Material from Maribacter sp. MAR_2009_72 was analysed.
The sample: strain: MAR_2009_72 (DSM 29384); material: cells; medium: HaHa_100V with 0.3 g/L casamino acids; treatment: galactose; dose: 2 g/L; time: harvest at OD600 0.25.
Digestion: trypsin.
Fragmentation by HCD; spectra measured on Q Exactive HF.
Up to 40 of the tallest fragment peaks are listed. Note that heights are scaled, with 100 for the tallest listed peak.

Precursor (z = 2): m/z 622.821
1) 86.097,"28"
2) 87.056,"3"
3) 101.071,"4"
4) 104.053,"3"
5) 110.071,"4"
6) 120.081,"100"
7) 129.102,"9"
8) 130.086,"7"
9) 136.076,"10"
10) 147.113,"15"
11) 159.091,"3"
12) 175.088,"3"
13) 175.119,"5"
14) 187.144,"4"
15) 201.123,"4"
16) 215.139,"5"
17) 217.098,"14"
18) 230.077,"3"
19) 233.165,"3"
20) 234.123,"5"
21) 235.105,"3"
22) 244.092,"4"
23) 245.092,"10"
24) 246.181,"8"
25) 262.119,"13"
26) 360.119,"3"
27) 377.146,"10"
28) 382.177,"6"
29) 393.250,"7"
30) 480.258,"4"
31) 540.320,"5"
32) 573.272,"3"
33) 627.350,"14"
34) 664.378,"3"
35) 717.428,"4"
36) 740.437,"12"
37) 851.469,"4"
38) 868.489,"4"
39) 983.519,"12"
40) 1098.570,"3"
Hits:
1. FNDQLSFFVK [99%]
Modified residues: none
Intensity explained: 80%
Backbone bonds with an ion: 8 of 9
Precursor neutral mass: 1243.627 Da
Peak identities:
120.081: imm. F
86.097: imm. L/I
147.113: y1
627.350: y5
262.119: b2
740.437: y6
983.519: y8
245.092: b2-NH3
377.146: b3
129.102: y1-H2O
246.181: y2
393.250: y3
130.086: y1-NH3
382.177: internal-SFF
540.320: y4
234.123: a2
851.469: y7-NH3
868.489: y7
244.092: internal-DQ
101.071: imm. Q
201.123: internal-LS
360.119: b3-NH3
230.077: internal-ND
87.056: imm. N